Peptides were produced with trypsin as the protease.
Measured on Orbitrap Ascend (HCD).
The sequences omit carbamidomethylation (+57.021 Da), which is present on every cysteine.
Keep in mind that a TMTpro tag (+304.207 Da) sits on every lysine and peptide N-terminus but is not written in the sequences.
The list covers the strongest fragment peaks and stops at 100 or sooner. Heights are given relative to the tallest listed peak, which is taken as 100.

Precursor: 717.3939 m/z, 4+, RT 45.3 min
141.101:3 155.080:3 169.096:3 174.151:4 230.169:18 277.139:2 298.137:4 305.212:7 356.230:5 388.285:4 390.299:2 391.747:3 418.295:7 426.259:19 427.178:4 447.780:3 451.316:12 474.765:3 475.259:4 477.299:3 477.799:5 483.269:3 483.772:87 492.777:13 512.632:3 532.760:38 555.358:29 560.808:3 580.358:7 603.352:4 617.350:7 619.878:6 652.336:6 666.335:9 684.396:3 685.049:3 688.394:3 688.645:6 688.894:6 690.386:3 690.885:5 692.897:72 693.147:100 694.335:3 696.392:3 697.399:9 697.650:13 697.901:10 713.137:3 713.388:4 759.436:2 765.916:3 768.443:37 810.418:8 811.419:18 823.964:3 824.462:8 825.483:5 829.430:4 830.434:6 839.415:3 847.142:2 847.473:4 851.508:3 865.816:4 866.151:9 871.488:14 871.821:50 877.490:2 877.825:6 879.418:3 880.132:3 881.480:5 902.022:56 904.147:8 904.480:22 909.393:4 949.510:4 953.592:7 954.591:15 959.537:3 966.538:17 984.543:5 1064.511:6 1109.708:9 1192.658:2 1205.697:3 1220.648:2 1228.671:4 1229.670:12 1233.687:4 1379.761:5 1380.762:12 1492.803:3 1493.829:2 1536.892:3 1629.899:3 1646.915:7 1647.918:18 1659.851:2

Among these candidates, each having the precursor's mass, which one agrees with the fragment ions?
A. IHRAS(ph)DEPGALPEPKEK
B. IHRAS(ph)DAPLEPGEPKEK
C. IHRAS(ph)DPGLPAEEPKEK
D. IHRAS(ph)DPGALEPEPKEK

Best fit: C
A count of matched b and y ions gives 15 for A, 15 for B, 17 for C and 15 for D.

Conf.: 99%
Assigned peaks:
ion	m/z
parent-H3PO4⁴⁺ isotope	693.147
b6-H3PO4²⁺	483.772
parent-H3PO4⁴⁺	692.897
y11²⁺	902.022
b6²⁺	532.760
y8²⁺	768.443
b2	555.358
b5-H3PO4²⁺	426.259
b6-H3PO4	966.538
y1	451.316
y4	1109.708
b9²⁺	666.335
b1	418.295
b9-H3PO4²⁺	617.350
y2	580.358
whole tag	305.212
b6	1064.511
b13-H3PO4²⁺	830.434
y5²⁺	619.878
b3²⁺	356.230
internal PAEE	427.178
internal PAE	298.137
b9-H3PO4	1233.687
parent-NH3⁴⁺ isotope	713.388
b8-H3PO4²⁺	560.808
parent-NH3⁴⁺	713.137
internal PA-CO	141.101
y6²⁺	684.396
internal PA	169.096
b5-H3PO4	851.508
internal PG	155.080
b4²⁺	391.747
b12-H3PO4²⁺	765.916
y12²⁺	959.537
y8³⁺	512.632
b13²⁺	879.418
a1	390.299
b13-H3PO4	1659.851
y8-H2O²⁺	759.436